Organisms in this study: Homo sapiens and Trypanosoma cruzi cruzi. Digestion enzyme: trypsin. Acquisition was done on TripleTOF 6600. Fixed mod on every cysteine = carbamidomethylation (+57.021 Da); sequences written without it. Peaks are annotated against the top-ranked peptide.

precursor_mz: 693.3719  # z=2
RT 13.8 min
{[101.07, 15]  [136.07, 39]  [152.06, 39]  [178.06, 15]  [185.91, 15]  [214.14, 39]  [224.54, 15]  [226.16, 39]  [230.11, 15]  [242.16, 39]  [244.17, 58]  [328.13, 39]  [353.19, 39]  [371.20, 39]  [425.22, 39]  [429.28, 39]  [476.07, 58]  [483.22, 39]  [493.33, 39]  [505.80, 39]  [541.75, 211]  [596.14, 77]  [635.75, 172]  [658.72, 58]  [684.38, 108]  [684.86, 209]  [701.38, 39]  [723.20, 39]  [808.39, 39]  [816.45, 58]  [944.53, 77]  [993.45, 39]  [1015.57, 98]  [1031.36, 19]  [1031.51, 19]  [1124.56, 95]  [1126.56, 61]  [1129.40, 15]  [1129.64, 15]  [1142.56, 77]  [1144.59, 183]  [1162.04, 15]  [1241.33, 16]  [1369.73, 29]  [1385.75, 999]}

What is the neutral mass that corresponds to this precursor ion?
1384.729 Da; that is (m/z − 1.00728) times 2.

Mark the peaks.
353.19 is b3-18, 371.20 is b3, 429.28 is y4, 684.38 is precursor-18^2, 684.86 is precursor-17^2, 816.45 is y8, 944.53 is y9, 1015.57 is y10, 1124.56 is b11-18, 1142.56 is b11, 1144.59 is y11

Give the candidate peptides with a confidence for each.
QIEAQGSKDGKPK - confident, 99%

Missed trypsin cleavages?
1 in total, after K8.